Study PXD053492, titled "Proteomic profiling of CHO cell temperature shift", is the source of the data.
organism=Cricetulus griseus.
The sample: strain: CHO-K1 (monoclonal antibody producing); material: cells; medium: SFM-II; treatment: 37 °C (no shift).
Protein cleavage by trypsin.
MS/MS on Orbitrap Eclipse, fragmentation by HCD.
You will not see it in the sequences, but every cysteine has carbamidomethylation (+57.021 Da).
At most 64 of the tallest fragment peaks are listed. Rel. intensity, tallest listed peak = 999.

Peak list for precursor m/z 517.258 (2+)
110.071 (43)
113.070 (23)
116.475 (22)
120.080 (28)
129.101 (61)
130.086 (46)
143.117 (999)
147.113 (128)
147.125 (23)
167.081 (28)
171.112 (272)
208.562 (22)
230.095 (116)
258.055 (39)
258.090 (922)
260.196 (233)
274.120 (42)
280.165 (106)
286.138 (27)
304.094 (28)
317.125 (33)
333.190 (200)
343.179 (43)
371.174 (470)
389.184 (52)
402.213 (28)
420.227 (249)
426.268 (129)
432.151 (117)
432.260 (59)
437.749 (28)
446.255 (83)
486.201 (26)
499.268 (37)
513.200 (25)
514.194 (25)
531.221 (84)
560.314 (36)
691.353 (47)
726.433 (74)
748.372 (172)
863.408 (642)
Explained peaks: 129.101 [y1-18], 130.086 [y1-17], 143.117 [a2], 147.113 [y1], 171.112 [b2], 286.138 [b3], 304.094 [internal-DGM], 317.125 [internal-GMQ], 333.190 [y2], 432.151 [internal-DGMQ], 432.260 [y3], 560.314 [y4], 691.353 [y5], 748.372 [y6], 863.408 [y7]
Putative peptide: AVDGMQVWK
Conf.: 99%
Modified residues: none; Monoisotopic mass: 1032.5063 Da; Intensity explained: 49%; Bonds covered: 7 of 8; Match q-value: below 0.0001; Protein's organism: Cricetulus griseus; Precursor neutral mass: 1032.501 Da; Stretches of unproven order: A1-V2